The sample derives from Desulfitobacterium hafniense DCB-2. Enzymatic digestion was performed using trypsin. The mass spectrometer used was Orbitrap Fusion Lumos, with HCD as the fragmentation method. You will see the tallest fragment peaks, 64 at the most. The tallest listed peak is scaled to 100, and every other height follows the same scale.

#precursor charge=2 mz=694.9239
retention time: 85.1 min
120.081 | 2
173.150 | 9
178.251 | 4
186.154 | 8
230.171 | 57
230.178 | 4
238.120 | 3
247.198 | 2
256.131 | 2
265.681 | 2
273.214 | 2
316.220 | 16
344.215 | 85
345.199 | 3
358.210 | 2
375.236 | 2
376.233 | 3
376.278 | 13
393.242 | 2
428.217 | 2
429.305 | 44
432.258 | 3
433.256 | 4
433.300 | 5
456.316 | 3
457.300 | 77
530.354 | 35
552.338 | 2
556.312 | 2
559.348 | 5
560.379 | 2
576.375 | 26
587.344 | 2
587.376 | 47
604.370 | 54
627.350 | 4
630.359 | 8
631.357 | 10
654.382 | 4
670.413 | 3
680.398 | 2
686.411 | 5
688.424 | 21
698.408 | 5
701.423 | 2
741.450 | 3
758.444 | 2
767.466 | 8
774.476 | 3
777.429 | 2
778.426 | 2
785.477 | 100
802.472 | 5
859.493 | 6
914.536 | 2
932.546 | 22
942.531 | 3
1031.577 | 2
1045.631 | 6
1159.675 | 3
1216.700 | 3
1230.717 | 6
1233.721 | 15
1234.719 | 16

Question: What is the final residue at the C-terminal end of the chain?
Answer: Lysine, K.

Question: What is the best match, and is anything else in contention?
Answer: (+229.16)-NLFPTGPGK(+229.16) [0.99]

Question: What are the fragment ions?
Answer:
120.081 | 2 [immonium F]
173.150 | 9 [?]
178.251 | 4 [?]
186.154 | 8 [?]
230.171 | 57 [whole tag]
230.178 | 4 [?]
238.120 | 3 [int(PTG-H2O)]
247.198 | 2 [?]
256.131 | 2 [int(PTG)]
265.681 | 2 [?]
273.214 | 2 [?]
316.220 | 16 [a1]
344.215 | 85 [b1]
345.199 | 3 [?]
358.210 | 2 [?]
375.236 | 2 [?]
376.233 | 3 [?]
376.278 | 13 [y1]
393.242 | 2 [y6++]
428.217 | 2 [?]
429.305 | 44 [a2]
432.258 | 3 [?]
433.256 | 4 [?]
433.300 | 5 [y2]
456.316 | 3 [?]
457.300 | 77 [b2]
530.354 | 35 [y3]
552.338 | 2 [?]
556.312 | 2 [?]
559.348 | 5 [?]
560.379 | 2 [?]
576.375 | 26 [a3]
587.344 | 2 [b3-NH3]
587.376 | 47 [y4]
604.370 | 54 [b3]
627.350 | 4 [?]
630.359 | 8 [?]
631.357 | 10 [?]
654.382 | 4 [?]
670.413 | 3 [y5-H2O]
680.398 | 2 [?]
686.411 | 5 [p-NH3++]
688.424 | 21 [y5]
698.408 | 5 [?]
701.423 | 2 [b4]
741.450 | 3 [?]
758.444 | 2 [?]
767.466 | 8 [y6-H2O]
774.476 | 3 [a5]
777.429 | 2 [?]
778.426 | 2 [?]
785.477 | 100 [y6]
802.472 | 5 [b5]
859.493 | 6 [b6]
914.536 | 2 [y7-H2O]
932.546 | 22 [y7]
942.531 | 3 [?]
1031.577 | 2 [?]
1045.631 | 6 [y8]
1159.675 | 3 [?]
1216.700 | 3 [?]
1230.717 | 6 [?]
1233.721 | 15 [?]
1234.719 | 16 [?]

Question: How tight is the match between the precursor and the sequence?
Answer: The expected m/z is 694.9187, making the error +7.4 ppm.

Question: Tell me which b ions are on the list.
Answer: b1, b2, b3, b4, b5 and b6.